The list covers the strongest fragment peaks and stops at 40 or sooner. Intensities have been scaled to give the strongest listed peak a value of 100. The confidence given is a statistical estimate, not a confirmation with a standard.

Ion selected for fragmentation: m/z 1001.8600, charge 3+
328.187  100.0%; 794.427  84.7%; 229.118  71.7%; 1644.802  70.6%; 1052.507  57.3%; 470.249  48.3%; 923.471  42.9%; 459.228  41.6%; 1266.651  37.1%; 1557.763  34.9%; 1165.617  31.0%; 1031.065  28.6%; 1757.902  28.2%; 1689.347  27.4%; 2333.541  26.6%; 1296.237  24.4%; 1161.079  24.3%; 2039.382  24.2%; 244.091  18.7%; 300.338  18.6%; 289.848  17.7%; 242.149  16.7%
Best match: DLVMLLFETALLSSGFTLEEPQVHASR (0.90)
Modifications: none
Elemental formula: C135H215N33O42S
Calculated monoisotopic mass: 3002.5423 Da
Bonds covered: 11 of 26
Precursor neutral mass: 3002.558 Da
Marked peaks: 229.118 (b2) | 328.187 (b3) | 459.228 (b4) | 470.249 (y4) | 794.427 (y7) | 923.471 (y8) | 1052.507 (y9) | 1266.651 (y11) | 1557.763 (y14) | 1644.802 (y15) | 1757.902 (y16)

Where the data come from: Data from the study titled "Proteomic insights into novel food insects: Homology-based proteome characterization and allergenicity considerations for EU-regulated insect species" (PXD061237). Sample conditions: material: dried whole insect powder. For digestion, trypsin was used. For these measurements the instrument was Q Exactive HF.